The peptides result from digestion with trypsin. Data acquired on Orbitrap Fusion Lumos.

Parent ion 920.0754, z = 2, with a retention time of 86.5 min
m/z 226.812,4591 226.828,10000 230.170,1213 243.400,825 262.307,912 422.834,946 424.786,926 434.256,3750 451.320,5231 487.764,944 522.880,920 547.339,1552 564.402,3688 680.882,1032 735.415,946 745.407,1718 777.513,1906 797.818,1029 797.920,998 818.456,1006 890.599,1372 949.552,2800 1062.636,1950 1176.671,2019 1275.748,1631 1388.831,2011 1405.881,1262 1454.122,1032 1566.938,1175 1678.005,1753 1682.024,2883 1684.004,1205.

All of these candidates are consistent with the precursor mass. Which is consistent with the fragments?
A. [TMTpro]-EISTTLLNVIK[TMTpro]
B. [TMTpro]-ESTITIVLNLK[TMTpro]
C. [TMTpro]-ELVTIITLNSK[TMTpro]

A. Matched b and y ions: 13 for A, 9 for B and 5 for C.

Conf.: firm
Annotated peaks: 434.256 = b1, 451.320 = y1, 547.339 = b2, 564.402 = y2, 735.415 = b4, 777.513 = y4, 818.456 = b5-H2O, 890.599 = y5, 949.552 = b6, 1062.636 = b7, 1176.671 = b8, 1275.748 = b9, 1388.831 = b10, 1405.881 = y10